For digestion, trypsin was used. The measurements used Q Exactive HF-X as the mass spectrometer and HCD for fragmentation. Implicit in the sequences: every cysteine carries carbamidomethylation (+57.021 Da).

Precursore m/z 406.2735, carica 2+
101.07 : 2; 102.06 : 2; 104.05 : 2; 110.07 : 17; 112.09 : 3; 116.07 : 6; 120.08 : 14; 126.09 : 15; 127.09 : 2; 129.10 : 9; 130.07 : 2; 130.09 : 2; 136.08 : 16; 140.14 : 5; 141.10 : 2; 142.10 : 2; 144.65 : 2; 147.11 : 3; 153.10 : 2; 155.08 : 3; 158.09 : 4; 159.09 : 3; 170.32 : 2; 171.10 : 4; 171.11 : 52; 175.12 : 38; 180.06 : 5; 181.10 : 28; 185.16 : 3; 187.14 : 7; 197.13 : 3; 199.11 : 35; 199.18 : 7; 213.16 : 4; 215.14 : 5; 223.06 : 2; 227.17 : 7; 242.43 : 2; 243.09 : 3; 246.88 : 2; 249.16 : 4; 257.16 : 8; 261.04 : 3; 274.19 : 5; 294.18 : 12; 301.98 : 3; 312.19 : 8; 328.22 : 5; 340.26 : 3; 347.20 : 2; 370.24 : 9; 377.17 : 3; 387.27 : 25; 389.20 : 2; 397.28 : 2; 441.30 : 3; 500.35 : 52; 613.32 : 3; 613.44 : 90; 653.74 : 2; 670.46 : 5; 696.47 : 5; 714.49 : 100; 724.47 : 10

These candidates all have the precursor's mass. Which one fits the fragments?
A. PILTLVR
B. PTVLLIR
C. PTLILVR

C, peptide PTLILVR. How many b and y ions does each candidate match? 4 for A, 4 for B and 8 for C.

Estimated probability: 99%
Explained peaks: immonium R-NH3 (112.09) | y1-NH3 (158.09) | a2 (171.11) | y1 (175.12) | b2-H2O (181.10) | internal LV-CO (185.16) | internal TL-CO (187.14) | internal TL-H2O (197.13) | b2 (199.11) | internal LI-CO (199.18) | internal LV (213.16) | internal TL (215.14) | internal LI (227.17) | y2-NH3 (257.16) | y2 (274.19) | b3-H2O (294.18) | b3 (312.19) | internal TLI (328.22) | internal LIL (340.26) | y3-NH3 (370.24) | y3 (387.27) | internal TLIL (441.30) | y4 (500.35) | y5 (613.44) | y6-H2O (696.47) | y6 (714.49)